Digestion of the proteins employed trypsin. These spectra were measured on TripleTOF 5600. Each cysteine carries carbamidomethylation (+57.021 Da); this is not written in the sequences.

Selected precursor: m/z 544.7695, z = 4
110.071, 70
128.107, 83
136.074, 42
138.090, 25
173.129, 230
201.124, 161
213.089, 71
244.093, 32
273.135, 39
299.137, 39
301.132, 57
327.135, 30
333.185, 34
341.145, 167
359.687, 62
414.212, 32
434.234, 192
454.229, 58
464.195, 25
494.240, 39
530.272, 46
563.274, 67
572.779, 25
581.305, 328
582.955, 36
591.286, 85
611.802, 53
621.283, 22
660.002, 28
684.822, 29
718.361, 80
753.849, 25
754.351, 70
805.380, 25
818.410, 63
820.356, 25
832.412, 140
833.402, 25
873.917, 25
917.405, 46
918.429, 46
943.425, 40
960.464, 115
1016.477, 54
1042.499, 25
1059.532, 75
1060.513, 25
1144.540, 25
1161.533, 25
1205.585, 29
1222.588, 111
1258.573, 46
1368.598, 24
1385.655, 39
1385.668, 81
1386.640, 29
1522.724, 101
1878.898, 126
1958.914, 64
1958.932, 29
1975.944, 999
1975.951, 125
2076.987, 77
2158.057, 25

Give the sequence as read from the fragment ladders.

Precursor m/z 544.7695 at 4+ works out to 2175.049 Da neutral mass.

From a start of water plus a proton (19.018), the y ions read from the C-terminal end:
y ion 333.185: +314.167 = a gap that may be K + W (this step gives no order)
y ion 434.234: +101.049 = T
y ion 581.305: +147.071 = F
y ion 718.361: +137.056 = H
y ion 832.412: +114.051 = N
y ion 960.464: +128.052 = Q
y ion 1059.532: +99.068 = V
y ion 1222.588: +163.056 = Y
y ion 1385.655: +163.067 = Y
y ion 1522.724: +137.069 = H
y ion 1878.898: +356.174 = a gap that this step does not resolve
y ion 1975.944: +97.046 = P
y ion 2076.987: +101.043 = T
MH+ minus the last y ion: 99.07 = V

Partial sequence: VTP[356.174]HYYVQNHFT[314.167].

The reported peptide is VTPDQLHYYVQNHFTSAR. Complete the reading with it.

Gap 356.174 -> DQL (356.170)
Gap 314.167 -> SAR (314.170)
Total: 2175.050 Da calculated, 2175.049 Da from the precursor.

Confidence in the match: 99%
Assignments:
1975.944 → y16
581.305 → y5
173.129 → a2
434.234 → y4
341.145 → internal PDQ
201.124 → b2
832.412 → y7
1878.898 → y15
960.464 → y8
1222.588 → y10
1522.724 → y12
591.286 → internal PDQLH
718.361 → y6
2076.987 → y17
1059.532 → y9
213.089 → internal PD
754.351 → internal PDQLHY
110.071 → imm(H)
1958.914 → y16-NH3
818.410 → y13²⁺
359.687 → y6²⁺
454.229 → internal PDQL
301.132 → internal HY
611.802 → y10²⁺
530.272 → y9²⁺
136.074 → imm(Y)
943.425 → y8-NH3
1385.655 → y11
299.137 → internal YY-CO
494.240 → internal DQLH
273.135 → internal HY-CO
333.185 → y3
244.093 → internal DQ
414.212 → internal LHY
327.135 → internal YY
684.822 → y11-NH3²⁺
1205.585 → y10-NH3
1042.499 → y9-NH3
873.917 → y14-NH3²⁺
464.195 → internal HYY